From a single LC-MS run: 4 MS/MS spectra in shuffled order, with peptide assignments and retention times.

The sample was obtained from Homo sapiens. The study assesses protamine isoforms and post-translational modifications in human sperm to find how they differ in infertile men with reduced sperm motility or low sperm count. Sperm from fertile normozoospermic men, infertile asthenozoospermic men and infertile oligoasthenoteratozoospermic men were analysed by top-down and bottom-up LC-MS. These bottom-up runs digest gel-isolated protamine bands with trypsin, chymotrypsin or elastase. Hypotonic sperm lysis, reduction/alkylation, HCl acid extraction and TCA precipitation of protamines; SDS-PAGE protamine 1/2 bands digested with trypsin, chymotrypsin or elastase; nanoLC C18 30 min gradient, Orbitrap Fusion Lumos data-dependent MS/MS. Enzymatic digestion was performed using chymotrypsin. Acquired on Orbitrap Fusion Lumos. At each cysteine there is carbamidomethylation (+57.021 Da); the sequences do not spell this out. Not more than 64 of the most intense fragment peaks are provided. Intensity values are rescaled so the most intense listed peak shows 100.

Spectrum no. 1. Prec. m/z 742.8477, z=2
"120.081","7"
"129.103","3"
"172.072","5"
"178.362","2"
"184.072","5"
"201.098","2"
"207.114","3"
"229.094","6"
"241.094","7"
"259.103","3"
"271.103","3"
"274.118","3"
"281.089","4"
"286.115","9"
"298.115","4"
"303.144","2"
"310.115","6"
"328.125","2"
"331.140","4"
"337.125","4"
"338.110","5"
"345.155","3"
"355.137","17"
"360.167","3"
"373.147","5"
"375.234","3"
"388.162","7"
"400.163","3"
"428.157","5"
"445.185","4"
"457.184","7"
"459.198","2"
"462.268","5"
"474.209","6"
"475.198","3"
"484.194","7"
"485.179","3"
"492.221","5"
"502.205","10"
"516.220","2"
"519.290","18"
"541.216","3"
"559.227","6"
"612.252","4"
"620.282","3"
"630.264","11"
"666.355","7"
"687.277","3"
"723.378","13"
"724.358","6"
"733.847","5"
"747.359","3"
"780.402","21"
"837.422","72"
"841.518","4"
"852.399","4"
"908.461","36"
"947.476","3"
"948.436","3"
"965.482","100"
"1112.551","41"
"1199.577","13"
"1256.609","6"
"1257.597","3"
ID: GGGGGSFGAGGGFGSRSL (confidence 99%)
Peak assignments: 120.081 = F immonium | 172.072 = b3 | 201.098 = a4 | 229.094 = b4 | 259.103 = int GGGS | 286.115 = b5 | 345.155 = a6 | 355.137 = b6-H2O | 373.147 = b6 | 375.234 = y3 | 462.268 = y4 | 502.205 = b7-H2O | 519.290 = y5 | 559.227 = b8-H2O | 630.264 = b9-H2O | 666.355 = y6 | 723.378 = y7 | 733.847 = prec-H2O++ | 780.402 = y8 | 837.422 = y9 | 908.461 = y10 | 947.476 = y11-H2O | 965.482 = y11 | 1112.551 = y12 | 1199.577 = y13 | 1256.609 = y14
tR = 20.4 min

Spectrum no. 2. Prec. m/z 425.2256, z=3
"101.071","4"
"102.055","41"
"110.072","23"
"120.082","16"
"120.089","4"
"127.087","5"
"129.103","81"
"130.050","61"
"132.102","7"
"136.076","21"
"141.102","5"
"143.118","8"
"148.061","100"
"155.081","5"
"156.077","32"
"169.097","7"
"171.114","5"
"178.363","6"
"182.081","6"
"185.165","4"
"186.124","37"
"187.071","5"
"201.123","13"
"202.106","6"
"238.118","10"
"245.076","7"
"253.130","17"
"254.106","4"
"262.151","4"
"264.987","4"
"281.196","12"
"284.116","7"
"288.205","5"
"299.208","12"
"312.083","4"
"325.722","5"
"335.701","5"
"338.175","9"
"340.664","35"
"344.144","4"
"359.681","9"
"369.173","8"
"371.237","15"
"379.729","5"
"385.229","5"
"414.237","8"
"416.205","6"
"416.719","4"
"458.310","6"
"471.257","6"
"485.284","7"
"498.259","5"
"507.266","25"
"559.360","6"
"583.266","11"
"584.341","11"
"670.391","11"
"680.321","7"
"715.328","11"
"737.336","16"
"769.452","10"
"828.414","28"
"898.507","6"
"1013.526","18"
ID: GKLGKDAVEDLE (confidence 99%)
Peak assignments: 102.055 = E immonium | 130.050 = y1-H2O | 141.102 = b3-H2O++ | 148.061 = y1 | 169.097 = b2-NH3 | 186.124 = b2 | 281.196 = b3-H2O | 299.208 = b3 | 335.701 = b7++ | 344.144 = int VED | 385.229 = b8++ | 414.237 = int LGKD | 498.259 = b10-H2O++ | 507.266 = b10++ | 670.391 = b7 | 769.452 = b8 | 898.507 = b9 | 1013.526 = b10
tR = 16.9 min

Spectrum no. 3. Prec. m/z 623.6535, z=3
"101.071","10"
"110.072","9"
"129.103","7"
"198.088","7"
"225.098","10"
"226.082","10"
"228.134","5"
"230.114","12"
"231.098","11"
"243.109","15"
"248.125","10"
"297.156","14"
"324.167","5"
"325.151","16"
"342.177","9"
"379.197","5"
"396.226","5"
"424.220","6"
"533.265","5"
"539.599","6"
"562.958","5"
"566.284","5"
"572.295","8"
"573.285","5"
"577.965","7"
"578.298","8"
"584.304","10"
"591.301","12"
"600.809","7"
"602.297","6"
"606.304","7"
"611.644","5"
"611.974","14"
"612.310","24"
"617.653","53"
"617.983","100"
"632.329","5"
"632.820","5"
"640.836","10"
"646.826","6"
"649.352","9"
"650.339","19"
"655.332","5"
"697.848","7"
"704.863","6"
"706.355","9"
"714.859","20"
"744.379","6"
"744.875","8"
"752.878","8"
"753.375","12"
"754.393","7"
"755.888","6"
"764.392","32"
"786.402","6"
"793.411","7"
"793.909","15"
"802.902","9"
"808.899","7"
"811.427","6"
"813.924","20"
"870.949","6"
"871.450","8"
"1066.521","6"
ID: QNVVEVREEHSSKVQT (confidence 99%)
Peak assignments: 101.071 = a1 | 110.072 = H immonium | 225.098 = b2-H2O | 226.082 = b2-NH3 | 228.134 = int VQ | 230.114 = y2-H2O | 231.098 = y2-NH3 | 243.109 = b2 | 248.125 = y2 | 324.167 = b3-H2O | 325.151 = b3-NH3 | 342.177 = b3 | 424.220 = b4-NH3 | 533.265 = b9-H2O++ | 600.809 = y10++ | 602.297 = b10-NH3++ | 617.653 = prec-H2O+++ | 617.983 = prec-NH3+++ | 632.329 = y6-NH3 | 649.352 = y6 | 650.339 = y11++ | 697.848 = b12++ | 706.355 = y12-NH3++ | 714.859 = y12++ | 752.878 = b13-H2O++ | 753.375 = b13-NH3++ | 755.888 = y13-NH3++ | 764.392 = y13++ | 786.402 = y7 | 802.902 = b14-NH3++ | 811.427 = b14++ | 813.924 = y14++ | 870.949 = y15++ | 871.450 = y15++ isotope | 1066.521 = b9-NH3
tR = 13.5 min

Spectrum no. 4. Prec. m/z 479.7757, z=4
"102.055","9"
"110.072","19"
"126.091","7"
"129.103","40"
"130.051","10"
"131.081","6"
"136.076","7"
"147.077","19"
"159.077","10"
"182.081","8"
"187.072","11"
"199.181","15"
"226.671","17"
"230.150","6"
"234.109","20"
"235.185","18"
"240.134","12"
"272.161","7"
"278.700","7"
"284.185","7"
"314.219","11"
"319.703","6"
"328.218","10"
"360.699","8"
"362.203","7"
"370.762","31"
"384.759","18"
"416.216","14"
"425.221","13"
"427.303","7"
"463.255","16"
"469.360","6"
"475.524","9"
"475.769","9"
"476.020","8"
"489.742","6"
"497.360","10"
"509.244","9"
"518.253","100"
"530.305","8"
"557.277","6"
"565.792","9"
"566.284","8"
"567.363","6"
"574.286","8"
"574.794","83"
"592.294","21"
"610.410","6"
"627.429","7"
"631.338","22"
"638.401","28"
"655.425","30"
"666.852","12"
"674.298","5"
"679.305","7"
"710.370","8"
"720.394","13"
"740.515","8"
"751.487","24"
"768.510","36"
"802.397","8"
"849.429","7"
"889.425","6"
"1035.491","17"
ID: KRLVSALIGEEKETKSQ (confidence 99%)
Peak assignments: 102.055 = E immonium | 130.051 = y1-NH3 | 131.081 = int SA-CO | 147.077 = y1 | 159.077 = int SA | 187.072 = int GE | 230.150 = int TK | 234.109 = y2 | 272.161 = int SAL | 284.185 = b5-NH3++ | 319.703 = b6-NH3++ | 328.218 = b6++ | 360.699 = y6++ | 362.203 = y3 | 384.759 = b7++ | 416.216 = y7-H2O++ | 425.221 = y7++ | 463.255 = y4 | 469.360 = a4 | 475.524 = prec-NH3++++ | 489.742 = y8++ | 497.360 = b4 | 509.244 = y9-H2O++ | 518.253 = y9++ | 565.792 = y10-H2O++ | 566.284 = y10-NH3++ | 567.363 = b5-NH3 | 574.286 = y5-H2O | 574.794 = y10++ | 592.294 = y5 | 627.429 = a6 | 631.338 = y11++ | 638.401 = b6-NH3 | 655.425 = b6 | 666.852 = y12++ | 710.370 = y13++ | 720.394 = y6 | 740.515 = a7 | 751.487 = b7-NH3 | 768.510 = b7 | 849.429 = y7 | 1035.491 = y9
tR = 15.2 min